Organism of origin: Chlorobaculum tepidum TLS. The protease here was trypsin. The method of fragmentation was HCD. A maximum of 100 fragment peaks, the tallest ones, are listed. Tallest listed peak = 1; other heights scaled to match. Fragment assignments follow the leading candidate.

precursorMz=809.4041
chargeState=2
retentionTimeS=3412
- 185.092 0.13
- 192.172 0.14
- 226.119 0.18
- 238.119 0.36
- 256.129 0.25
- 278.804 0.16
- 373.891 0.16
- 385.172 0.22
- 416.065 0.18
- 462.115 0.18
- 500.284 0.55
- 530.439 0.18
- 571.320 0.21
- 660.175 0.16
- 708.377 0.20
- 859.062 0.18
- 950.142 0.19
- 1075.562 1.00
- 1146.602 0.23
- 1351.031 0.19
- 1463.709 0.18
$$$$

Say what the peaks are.
y4 500.284, y5 571.320, y6 708.377, y10 1075.562, y11 1146.602, b2 185.092, b3 256.129, b4 385.172, b3-H2O 238.119, int. PQ 226.119

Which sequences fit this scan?
1. PSAESAPQAAHAPQQK (firm)

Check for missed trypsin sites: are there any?
It has none.